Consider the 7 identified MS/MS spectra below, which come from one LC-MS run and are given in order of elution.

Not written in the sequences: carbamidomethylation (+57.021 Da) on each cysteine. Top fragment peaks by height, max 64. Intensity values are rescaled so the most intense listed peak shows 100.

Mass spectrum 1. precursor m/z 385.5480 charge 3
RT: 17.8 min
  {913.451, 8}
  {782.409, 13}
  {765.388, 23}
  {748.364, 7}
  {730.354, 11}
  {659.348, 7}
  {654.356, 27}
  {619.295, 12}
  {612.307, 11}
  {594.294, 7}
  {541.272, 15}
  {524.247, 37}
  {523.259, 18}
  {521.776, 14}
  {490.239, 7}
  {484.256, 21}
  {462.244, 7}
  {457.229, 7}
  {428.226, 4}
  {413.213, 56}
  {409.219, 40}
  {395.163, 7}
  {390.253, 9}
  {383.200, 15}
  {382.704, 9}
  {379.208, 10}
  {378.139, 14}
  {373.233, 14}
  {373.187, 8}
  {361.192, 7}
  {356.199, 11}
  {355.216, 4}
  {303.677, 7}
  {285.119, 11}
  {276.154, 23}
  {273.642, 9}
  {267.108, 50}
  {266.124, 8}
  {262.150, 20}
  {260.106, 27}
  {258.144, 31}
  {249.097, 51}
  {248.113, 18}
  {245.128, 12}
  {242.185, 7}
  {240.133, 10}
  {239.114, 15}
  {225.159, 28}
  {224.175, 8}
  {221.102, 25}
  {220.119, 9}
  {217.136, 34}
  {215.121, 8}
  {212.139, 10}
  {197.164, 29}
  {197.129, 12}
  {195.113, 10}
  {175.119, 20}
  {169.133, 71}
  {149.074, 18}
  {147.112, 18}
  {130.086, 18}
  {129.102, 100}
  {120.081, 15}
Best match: KLMQLQHEK (confident, 99%)
Modified residues: none | Monoisotopic mass: 1153.6278 Da | Error: -4.8 ppm | From protein: Coiled-coil domain-containing protein 6 (Ccdc6, D3YZP9) | Neutral mass: 1153.622 Da
Labelled peaks:
  {913.451, 8} y7
  {782.409, 13} y6
  {765.388, 23} y6-NH3
  {748.364, 7} ?
  {730.354, 11} ?
  {659.348, 7} ?
  {654.356, 27} y5
  {619.295, 12} ?
  {612.307, 11} ?
  {594.294, 7} ?
  {541.272, 15} y4
  {524.247, 37} y4-NH3
  {523.259, 18} y4-H2O
  {521.776, 14} ?
  {490.239, 7} ?
  {484.256, 21} b4-NH3
  {462.244, 7} ?
  {457.229, 7} y7++
  {428.226, 4} ?
  {413.213, 56} y3
  {409.219, 40} ?
  {395.163, 7} int(QHE)
  {390.253, 9} ?
  {383.200, 15} y6-NH3++
  {382.704, 9} y6-H2O++
  {379.208, 10} int(LQH)
  {378.139, 14} ?
  {373.233, 14} ?
  {373.187, 8} int(LMQ)
  {361.192, 7} ?
  {356.199, 11} b3-NH3
  {355.216, 4} b3-H2O
  {303.677, 7} ?
  {285.119, 11} ?
  {276.154, 23} y2
  {273.642, 9} ?
  {267.108, 50} ?
  {266.124, 8} ?
  {262.150, 20} ?
  {260.106, 27} ?
  {258.144, 31} y2-H2O
  {249.097, 51} ?
  {248.113, 18} ?
  {245.128, 12} ?
  {242.185, 7} b2
  {240.133, 10} ?
  {239.114, 15} ?
  {225.159, 28} b2-NH3
  {224.175, 8} b2-H2O
  {221.102, 25} ?
  {220.119, 9} ?
  {217.136, 34} ?
  {215.121, 8} ?
  {212.139, 10} ?
  {197.164, 29} ?
  {197.129, 12} ?
  {195.113, 10} ?
  {175.119, 20} ?
  {169.133, 71} ?
  {149.074, 18} ?
  {147.112, 18} y1
  {130.086, 18} y1-NH3
  {129.102, 100} y1-H2O
  {120.081, 15} ?

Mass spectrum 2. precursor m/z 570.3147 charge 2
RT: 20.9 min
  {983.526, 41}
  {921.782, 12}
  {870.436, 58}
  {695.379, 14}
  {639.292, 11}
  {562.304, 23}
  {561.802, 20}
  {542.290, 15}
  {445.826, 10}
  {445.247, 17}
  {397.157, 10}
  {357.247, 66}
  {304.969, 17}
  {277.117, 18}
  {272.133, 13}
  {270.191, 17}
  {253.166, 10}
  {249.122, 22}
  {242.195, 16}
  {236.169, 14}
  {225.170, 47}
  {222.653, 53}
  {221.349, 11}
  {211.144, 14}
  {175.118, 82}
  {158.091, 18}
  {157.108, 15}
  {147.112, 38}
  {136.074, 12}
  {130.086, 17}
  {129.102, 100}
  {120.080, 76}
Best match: RLPQAEVGGGR (fairly confident, 90%)
Modified residues: none | Monoisotopic mass: 1138.6207 Da | Error: -5.1 ppm | From protein: EP300-interacting inhibitor of differentiation 2 (Eid2, Q6X7S9) | Neutral mass: 1138.615 Da
Labelled peaks:
  {983.526, 41} y10
  {921.782, 12} ?
  {870.436, 58} y9
  {695.379, 14} b6
  {639.292, 11} ?
  {562.304, 23} parent-NH3++ M+1
  {561.802, 20} parent-NH3++
  {542.290, 15} ?
  {445.826, 10} ?
  {445.247, 17} y5
  {397.157, 10} ?
  {357.247, 66} ?
  {304.969, 17} ?
  {277.117, 18} ?
  {272.133, 13} y3-NH3
  {270.191, 17} b2
  {253.166, 10} b2-NH3
  {249.122, 22} ?
  {242.195, 16} a2
  {236.169, 14} ?
  {225.170, 47} ?
  {222.653, 53} ?
  {221.349, 11} ?
  {211.144, 14} ?
  {175.118, 82} y1
  {158.091, 18} y1-NH3
  {157.108, 15} y1-H2O
  {147.112, 38} ?
  {136.074, 12} ?
  {130.086, 17} ?
  {129.102, 100} ?
  {120.080, 76} ?

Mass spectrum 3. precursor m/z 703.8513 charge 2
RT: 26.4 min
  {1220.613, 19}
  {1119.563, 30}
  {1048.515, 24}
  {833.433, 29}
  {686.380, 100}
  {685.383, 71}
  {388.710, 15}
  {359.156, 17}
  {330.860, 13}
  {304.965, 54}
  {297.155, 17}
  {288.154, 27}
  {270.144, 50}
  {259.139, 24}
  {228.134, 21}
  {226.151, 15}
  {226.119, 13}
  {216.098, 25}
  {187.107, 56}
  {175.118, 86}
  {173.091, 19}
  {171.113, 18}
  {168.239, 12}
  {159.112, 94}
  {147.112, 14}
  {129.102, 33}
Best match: SVTASQSHTVSFR (fairly confident, 90%)
Modified residues: none | Monoisotopic mass: 1405.6950 Da | Error: -4.9 ppm | From protein: Serine-protein kinase ATM (Atm, Q62388) | Neutral mass: 1405.688 Da
Labelled peaks:
  {1220.613, 19} y11
  {1119.563, 30} y10
  {1048.515, 24} y9
  {833.433, 29} y7
  {686.380, 100} ?
  {685.383, 71} ?
  {388.710, 15} ?
  {359.156, 17} ?
  {330.860, 13} ?
  {304.965, 54} ?
  {297.155, 17} ?
  {288.154, 27} b3
  {270.144, 50} b3-H2O
  {259.139, 24} ?
  {228.134, 21} ?
  {226.151, 15} ?
  {226.119, 13} ?
  {216.098, 25} int(SQ)
  {187.107, 56} b2
  {175.118, 86} y1
  {173.091, 19} int(TA)
  {171.113, 18} ?
  {168.239, 12} ?
  {159.112, 94} a2
  {147.112, 14} ?
  {129.102, 33} ?

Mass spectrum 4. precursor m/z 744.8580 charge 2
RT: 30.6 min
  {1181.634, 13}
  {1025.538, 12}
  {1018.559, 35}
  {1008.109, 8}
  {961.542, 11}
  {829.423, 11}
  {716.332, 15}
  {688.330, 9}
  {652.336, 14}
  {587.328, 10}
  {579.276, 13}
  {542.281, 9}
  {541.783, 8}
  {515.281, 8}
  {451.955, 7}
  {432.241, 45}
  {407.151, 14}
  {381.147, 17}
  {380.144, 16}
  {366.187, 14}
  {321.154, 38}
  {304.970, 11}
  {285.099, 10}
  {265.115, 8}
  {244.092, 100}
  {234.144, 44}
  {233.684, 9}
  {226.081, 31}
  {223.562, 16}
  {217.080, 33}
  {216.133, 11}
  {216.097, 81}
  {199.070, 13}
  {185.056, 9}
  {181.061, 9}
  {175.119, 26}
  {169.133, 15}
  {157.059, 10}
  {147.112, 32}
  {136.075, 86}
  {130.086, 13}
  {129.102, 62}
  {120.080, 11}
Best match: NEYGPVLHM(+15.99)PTSK (confident, 99%)
Modified residues: oxidation on M9 | Monoisotopic mass: 1487.7079 Da | Error: -4.3 ppm | From protein: Pleiotropic regulator 1 (Plrg1, Q922V4) | Neutral mass: 1487.701 Da
Labelled peaks:
  {1181.634, 13} ?
  {1025.538, 12} y9
  {1018.559, 35} y10-CH4SO
  {1008.109, 8} ?
  {961.542, 11} y9-CH4SO
  {829.423, 11} y7
  {716.332, 15} y6
  {688.330, 9} ?
  {652.336, 14} y6-CH4SO
  {587.328, 10} ?
  {579.276, 13} y5
  {542.281, 9} y10++ M+1
  {541.783, 8} y10++
  {515.281, 8} y5-CH4SO
  {451.955, 7} ?
  {432.241, 45} y4
  {407.151, 14} b3
  {381.147, 17} ?
  {380.144, 16} ?
  {366.187, 14} ?
  {321.154, 38} ?
  {304.970, 11} ?
  {285.099, 10} int(HM(+15.99))
  {265.115, 8} ?
  {244.092, 100} b2
  {234.144, 44} y2
  {233.684, 9} ?
  {226.081, 31} b2-H2O
  {223.562, 16} ?
  {217.080, 33} ?
  {216.133, 11} y2-H2O
  {216.097, 81} a2
  {199.070, 13} ?
  {185.056, 9} ?
  {181.061, 9} ?
  {175.119, 26} ?
  {169.133, 15} ?
  {157.059, 10} ?
  {147.112, 32} y1
  {136.075, 86} imm(Y)
  {130.086, 13} y1-NH3
  {129.102, 62} y1-H2O
  {120.080, 11} ?

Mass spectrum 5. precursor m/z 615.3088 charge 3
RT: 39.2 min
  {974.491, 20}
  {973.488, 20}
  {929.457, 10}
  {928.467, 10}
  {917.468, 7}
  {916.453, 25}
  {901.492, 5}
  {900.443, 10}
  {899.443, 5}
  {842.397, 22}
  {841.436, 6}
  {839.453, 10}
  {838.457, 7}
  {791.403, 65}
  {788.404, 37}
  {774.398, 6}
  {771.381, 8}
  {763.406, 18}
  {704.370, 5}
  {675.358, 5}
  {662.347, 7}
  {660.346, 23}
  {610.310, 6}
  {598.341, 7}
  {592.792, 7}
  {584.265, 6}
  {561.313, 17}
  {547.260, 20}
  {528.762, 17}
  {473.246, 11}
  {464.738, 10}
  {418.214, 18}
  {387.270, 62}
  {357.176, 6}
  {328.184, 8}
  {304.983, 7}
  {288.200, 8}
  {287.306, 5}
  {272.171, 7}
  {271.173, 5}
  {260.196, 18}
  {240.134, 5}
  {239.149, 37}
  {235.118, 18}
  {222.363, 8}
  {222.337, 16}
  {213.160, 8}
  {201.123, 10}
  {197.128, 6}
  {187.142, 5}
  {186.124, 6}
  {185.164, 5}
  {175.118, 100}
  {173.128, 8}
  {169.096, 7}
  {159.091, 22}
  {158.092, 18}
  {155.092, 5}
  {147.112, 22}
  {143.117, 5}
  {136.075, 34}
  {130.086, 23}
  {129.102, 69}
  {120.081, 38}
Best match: RLQYTEHQQLEGWR (confident, 99%)
Modified residues: none | Monoisotopic mass: 1842.9125 Da | Error: -4.3 ppm | From protein: Alpha-globin transcription factor CP2 (Tfcp2, Q9ERA0) | Neutral mass: 1842.905 Da
Labelled peaks:
  {974.491, 20} ?
  {973.488, 20} ?
  {929.457, 10} ?
  {928.467, 10} b7
  {917.468, 7} ?
  {916.453, 25} y7
  {901.492, 5} ?
  {900.443, 10} ?
  {899.443, 5} y7-NH3
  {842.397, 22} ?
  {841.436, 6} ?
  {839.453, 10} ?
  {838.457, 7} ?
  {791.403, 65} b6
  {788.404, 37} y6
  {774.398, 6} ?
  {771.381, 8} y6-NH3
  {763.406, 18} a6
  {704.370, 5} ?
  {675.358, 5} ?
  {662.347, 7} ?
  {660.346, 23} y5
  {610.310, 6} ?
  {598.341, 7} ?
  {592.792, 7} b9++
  {584.265, 6} ?
  {561.313, 17} b4
  {547.260, 20} y4
  {528.762, 17} b8++
  {473.246, 11} ?
  {464.738, 10} b7++
  {418.214, 18} y3
  {387.270, 62} ?
  {357.176, 6} ?
  {328.184, 8} ?
  {304.983, 7} ?
  {288.200, 8} ?
  {287.306, 5} ?
  {272.171, 7} ?
  {271.173, 5} ?
  {260.196, 18} ?
  {240.134, 5} ?
  {239.149, 37} ?
  {235.118, 18} ?
  {222.363, 8} ?
  {222.337, 16} ?
  {213.160, 8} ?
  {201.123, 10} ?
  {197.128, 6} ?
  {187.142, 5} ?
  {186.124, 6} ?
  {185.164, 5} ?
  {175.118, 100} y1
  {173.128, 8} ?
  {169.096, 7} ?
  {159.091, 22} imm(W)
  {158.092, 18} y1-NH3
  {155.092, 5} ?
  {147.112, 22} ?
  {143.117, 5} ?
  {136.075, 34} imm(Y)
  {130.086, 23} ?
  {129.102, 69} ?
  {120.081, 38} ?

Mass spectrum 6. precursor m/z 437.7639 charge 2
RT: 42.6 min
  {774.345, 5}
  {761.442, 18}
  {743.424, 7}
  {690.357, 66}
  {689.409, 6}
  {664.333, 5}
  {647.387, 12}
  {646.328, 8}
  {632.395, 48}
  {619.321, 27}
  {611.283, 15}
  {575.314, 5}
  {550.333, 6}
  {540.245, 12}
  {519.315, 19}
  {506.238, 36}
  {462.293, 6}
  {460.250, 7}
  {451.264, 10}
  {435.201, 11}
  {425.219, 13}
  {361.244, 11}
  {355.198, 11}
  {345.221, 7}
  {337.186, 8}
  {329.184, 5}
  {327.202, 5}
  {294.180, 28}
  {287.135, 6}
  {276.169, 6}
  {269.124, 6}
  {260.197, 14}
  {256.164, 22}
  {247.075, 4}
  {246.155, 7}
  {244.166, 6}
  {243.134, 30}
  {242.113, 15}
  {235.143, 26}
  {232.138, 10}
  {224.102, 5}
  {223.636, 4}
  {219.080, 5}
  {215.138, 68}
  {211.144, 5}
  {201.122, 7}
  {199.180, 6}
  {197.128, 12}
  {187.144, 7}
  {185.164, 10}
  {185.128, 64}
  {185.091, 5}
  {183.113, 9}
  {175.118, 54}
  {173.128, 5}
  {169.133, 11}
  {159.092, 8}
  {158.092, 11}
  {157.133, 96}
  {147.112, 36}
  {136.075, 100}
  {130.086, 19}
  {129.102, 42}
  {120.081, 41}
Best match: LELGTTLK (confident, 99%)
Modified residues: none | Monoisotopic mass: 873.5171 Da | Error: -4.4 ppm | From protein: A-kinase anchor protein 9 (Akap9, Q70FJ1) | Neutral mass: 873.513 Da
Labelled peaks:
  {774.345, 5} ?
  {761.442, 18} y7
  {743.424, 7} y7-H2O
  {690.357, 66} ?
  {689.409, 6} ?
  {664.333, 5} ?
  {647.387, 12} ?
  {646.328, 8} ?
  {632.395, 48} y6
  {619.321, 27} ?
  {611.283, 15} ?
  {575.314, 5} ?
  {550.333, 6} ?
  {540.245, 12} ?
  {519.315, 19} y5
  {506.238, 36} ?
  {462.293, 6} y4
  {460.250, 7} ?
  {451.264, 10} ?
  {435.201, 11} ?
  {425.219, 13} ?
  {361.244, 11} y3
  {355.198, 11} ?
  {345.221, 7} ?
  {337.186, 8} ?
  {329.184, 5} ?
  {327.202, 5} ?
  {294.180, 28} ?
  {287.135, 6} ?
  {276.169, 6} ?
  {269.124, 6} ?
  {260.197, 14} y2
  {256.164, 22} ?
  {247.075, 4} ?
  {246.155, 7} ?
  {244.166, 6} ?
  {243.134, 30} b2
  {242.113, 15} ?
  {235.143, 26} ?
  {232.138, 10} ?
  {224.102, 5} ?
  {223.636, 4} ?
  {219.080, 5} ?
  {215.138, 68} a2
  {211.144, 5} ?
  {201.122, 7} ?
  {199.180, 6} ?
  {197.128, 12} ?
  {187.144, 7} ?
  {185.164, 10} ?
  {185.128, 64} ?
  {185.091, 5} ?
  {183.113, 9} ?
  {175.118, 54} ?
  {173.128, 5} ?
  {169.133, 11} ?
  {159.092, 8} ?
  {158.092, 11} ?
  {157.133, 96} ?
  {147.112, 36} y1
  {136.075, 100} ?
  {130.086, 19} y1-NH3
  {129.102, 42} y1-H2O
  {120.081, 41} ?

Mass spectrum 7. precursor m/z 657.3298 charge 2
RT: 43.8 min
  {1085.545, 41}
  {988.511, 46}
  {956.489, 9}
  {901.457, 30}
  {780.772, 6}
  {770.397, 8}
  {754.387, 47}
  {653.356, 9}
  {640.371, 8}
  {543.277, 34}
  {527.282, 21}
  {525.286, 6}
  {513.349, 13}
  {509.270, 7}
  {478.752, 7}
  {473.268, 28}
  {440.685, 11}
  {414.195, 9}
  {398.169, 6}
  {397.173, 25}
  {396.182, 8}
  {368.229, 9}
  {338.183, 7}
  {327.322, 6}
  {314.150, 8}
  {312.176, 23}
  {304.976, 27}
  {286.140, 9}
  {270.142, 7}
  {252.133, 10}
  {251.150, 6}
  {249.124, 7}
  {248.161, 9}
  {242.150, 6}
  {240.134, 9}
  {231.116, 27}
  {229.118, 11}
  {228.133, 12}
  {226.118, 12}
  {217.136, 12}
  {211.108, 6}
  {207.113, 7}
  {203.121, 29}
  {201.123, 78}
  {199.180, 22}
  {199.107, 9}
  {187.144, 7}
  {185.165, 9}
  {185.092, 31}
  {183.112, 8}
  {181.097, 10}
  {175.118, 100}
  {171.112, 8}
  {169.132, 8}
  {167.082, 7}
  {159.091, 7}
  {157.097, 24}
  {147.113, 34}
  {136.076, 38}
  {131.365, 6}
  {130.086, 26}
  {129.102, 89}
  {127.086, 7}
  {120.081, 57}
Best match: DLPSFTQNVHR (confident, 99%)
Modified residues: none | Monoisotopic mass: 1312.6524 Da | Error: -5.6 ppm | From protein: Exportin-6 (Xpo6, Q924Z6) | Neutral mass: 1312.645 Da
Labelled peaks:
  {1085.545, 41} y9
  {988.511, 46} y8
  {956.489, 9} ?
  {901.457, 30} y7
  {780.772, 6} ?
  {770.397, 8} ?
  {754.387, 47} y6
  {653.356, 9} y5
  {640.371, 8} ?
  {543.277, 34} y9++
  {527.282, 21} ?
  {525.286, 6} y4
  {513.349, 13} ?
  {509.270, 7} ?
  {478.752, 7} ?
  {473.268, 28} ?
  {440.685, 11} ?
  {414.195, 9} ?
  {398.169, 6} ?
  {397.173, 25} ?
  {396.182, 8} ?
  {368.229, 9} ?
  {338.183, 7} ?
  {327.322, 6} ?
  {314.150, 8} ?
  {312.176, 23} y2
  {304.976, 27} ?
  {286.140, 9} ?
  {270.142, 7} ?
  {252.133, 10} ?
  {251.150, 6} ?
  {249.124, 7} ?
  {248.161, 9} ?
  {242.150, 6} ?
  {240.134, 9} ?
  {231.116, 27} ?
  {229.118, 11} b2
  {228.133, 12} ?
  {226.118, 12} ?
  {217.136, 12} ?
  {211.108, 6} b2-H2O
  {207.113, 7} ?
  {203.121, 29} ?
  {201.123, 78} a2
  {199.180, 22} ?
  {199.107, 9} ?
  {187.144, 7} ?
  {185.165, 9} ?
  {185.092, 31} ?
  {183.112, 8} ?
  {181.097, 10} ?
  {175.118, 100} y1
  {171.112, 8} ?
  {169.132, 8} ?
  {167.082, 7} ?
  {159.091, 7} ?
  {157.097, 24} ?
  {147.113, 34} ?
  {136.076, 38} ?
  {131.365, 6} ?
  {130.086, 26} ?
  {129.102, 89} ?
  {127.086, 7} ?
  {120.081, 57} imm(F)

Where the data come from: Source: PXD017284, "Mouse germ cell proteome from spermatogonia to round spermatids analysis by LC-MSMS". The sample comes from Mus musculus. Sample conditions: material: male germ cells; fraction: fraction 3. The digest was prepared with trypsin. The instrument in this experiment was Q Exactive HF; ions were fragmented by HCD.